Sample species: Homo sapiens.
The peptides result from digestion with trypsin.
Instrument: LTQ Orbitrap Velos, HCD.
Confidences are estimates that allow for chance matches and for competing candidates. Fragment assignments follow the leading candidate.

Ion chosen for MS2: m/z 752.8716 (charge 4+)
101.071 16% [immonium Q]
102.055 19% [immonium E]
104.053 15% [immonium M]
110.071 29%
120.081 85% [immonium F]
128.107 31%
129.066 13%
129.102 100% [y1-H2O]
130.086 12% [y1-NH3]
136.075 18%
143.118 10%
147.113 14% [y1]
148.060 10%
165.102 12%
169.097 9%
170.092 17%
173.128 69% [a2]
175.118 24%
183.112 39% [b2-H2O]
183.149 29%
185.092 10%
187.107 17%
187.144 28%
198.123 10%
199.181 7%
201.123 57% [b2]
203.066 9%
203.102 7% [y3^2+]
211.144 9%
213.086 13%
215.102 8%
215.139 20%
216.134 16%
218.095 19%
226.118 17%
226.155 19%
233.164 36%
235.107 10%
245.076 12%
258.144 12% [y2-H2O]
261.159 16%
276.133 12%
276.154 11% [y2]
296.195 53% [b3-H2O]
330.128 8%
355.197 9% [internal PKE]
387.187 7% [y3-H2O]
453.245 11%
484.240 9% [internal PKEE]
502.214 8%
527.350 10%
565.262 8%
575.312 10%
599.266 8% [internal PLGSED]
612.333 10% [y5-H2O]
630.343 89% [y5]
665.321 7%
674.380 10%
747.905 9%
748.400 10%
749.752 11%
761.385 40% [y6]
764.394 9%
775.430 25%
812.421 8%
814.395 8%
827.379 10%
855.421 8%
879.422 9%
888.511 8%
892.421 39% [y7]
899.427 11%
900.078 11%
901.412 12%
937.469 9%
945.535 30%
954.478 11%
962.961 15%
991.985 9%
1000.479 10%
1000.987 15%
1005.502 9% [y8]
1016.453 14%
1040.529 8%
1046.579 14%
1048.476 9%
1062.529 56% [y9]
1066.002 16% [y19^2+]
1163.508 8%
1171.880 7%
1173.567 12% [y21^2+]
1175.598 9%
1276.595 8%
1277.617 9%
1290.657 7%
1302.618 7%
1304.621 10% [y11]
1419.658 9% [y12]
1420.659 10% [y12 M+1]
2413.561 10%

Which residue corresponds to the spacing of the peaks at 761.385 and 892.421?
The residue matching the gap of 131.036 is methionine (M), residue mass 131.040.

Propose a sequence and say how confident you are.
#1 VTLFSDSKPLGSEDIDNQGLMMPKEEK (0.99)
Likely interfering peptide: DVDETGITVASLER (2+), giving y1 175.118, b2 215.102, b3 330.128, y5 575.312, y6 674.380, y7 775.430, y8 888.511, y9 945.535, y10 1046.579, y12 1290.657